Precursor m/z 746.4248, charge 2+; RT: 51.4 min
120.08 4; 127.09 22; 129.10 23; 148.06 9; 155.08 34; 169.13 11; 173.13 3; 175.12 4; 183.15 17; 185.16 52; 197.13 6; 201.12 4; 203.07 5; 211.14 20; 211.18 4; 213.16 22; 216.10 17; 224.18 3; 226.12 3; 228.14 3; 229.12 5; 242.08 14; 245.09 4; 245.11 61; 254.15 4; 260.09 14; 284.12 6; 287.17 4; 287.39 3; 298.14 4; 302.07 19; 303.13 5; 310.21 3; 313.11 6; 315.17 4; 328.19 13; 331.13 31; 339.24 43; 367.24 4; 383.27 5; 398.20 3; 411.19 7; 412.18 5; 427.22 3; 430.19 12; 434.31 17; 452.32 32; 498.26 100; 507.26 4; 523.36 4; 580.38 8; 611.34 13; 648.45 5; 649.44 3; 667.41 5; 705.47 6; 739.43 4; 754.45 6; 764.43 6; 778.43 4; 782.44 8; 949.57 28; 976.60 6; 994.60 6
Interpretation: VLDSGAPIKIPVGPE - very strong, 99%
Modified residues: none; Formula: C68H114N16O21; Theoretical neutral mass: 1490.8344 Da; Error: +0.4 ppm; Explained intensity: 59%; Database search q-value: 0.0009; Protein's organism: Mus musculus; Measured neutral mass: 1490.835 Da; Cleavage: one end was not made by the enzyme; Residues whose order the peaks leave open: V1-L2, S4-A6, P7-K9, P11-G13
Peak labels: {"498.26": "y5", "245.11": "y2", "185.16": "a2", "339.24": "internal PIK", "452.32": "internal PIKI", "331.13": "internal DSGA", "949.57": "y9", "213.16": "b2", "216.10": "internal SGA", "242.08": "internal DSG-H2O", "260.09": "internal DSG", "611.34": "y6", "328.19": "b3", "148.06": "y1", "994.60": "b10", "284.12": "y3-H2O", "648.45": "internal PIKIPV", "367.24": "internal IPVG", "254.15": "internal PVG", "226.12": "internal GAP", "310.21": "internal IPV"}

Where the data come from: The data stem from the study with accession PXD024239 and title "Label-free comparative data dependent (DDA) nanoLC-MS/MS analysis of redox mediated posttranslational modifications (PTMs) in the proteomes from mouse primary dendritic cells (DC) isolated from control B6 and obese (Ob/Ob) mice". The biological source of the sample is Mus musculus. The study asks whether obesity and type 2 diabetes-like metabolic conditions increase glycation, glycoxidation and carbonylation of proteins in antigen presenting cells. Dendritic cells were isolated from leptin-deficient Ob/Ob mice and age-matched C57BL/6 controls in biological triplicates, and label-free bottom-up proteomics mapped redox-mediated post-translational modifications. Proteins were digested with trypsin. Note that the instrument was Q Exactive HF.